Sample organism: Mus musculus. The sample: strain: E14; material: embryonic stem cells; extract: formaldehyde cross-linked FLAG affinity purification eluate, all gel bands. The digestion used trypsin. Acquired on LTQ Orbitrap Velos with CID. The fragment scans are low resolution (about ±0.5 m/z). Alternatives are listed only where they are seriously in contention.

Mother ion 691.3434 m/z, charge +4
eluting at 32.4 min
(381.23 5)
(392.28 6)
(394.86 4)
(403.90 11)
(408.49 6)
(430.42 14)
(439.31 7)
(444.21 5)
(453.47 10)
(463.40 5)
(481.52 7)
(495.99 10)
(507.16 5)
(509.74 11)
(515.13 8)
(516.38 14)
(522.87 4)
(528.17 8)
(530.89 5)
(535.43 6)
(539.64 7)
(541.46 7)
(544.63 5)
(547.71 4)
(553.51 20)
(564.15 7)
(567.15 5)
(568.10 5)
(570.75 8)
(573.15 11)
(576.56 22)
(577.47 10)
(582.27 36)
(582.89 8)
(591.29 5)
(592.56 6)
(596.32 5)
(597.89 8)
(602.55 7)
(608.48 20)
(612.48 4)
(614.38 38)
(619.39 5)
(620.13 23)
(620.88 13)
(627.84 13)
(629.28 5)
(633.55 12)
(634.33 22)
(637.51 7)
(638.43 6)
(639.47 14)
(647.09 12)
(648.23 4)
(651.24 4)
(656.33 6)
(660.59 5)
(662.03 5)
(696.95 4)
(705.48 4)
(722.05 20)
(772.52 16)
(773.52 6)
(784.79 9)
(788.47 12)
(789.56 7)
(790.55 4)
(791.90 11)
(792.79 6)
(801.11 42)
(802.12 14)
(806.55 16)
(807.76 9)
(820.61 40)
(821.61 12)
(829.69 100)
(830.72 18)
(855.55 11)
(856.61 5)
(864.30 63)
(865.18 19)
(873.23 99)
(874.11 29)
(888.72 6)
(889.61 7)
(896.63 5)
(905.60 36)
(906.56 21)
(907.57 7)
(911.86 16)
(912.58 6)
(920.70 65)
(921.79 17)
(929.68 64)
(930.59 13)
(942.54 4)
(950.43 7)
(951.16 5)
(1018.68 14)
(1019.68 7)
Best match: KDLYANTVLSGGTTM[Oxidation]YPGIADRM[Oxidation]QK - 50% / KDLYANTVLSGGTTM[Oxidation]YPGLADRM[Oxidation]QK - 50%
Neutral mass: 2761.344 Da
Ions assigned for the leading candidate:
403.90,b7(2+)
453.47,b8(2+)
516.38,y9(2+)
553.51,b10(2+) or y15(3+)
582.27,b11(2+) or y16(3+)
591.29,b5
597.89,y10(2+)
705.48,b6
722.05,y12(2+)
772.52,y13(2+)
784.79,b15(2+)
788.47,b7-H2O
789.56,b7-H2O+i
801.11,y14(2+)
806.55,b7
829.69,y15(2+)
873.23,y16(2+)
905.60,b8
906.56,b8+i
929.68,y17(2+)
1018.68,b9
1019.68,b9+i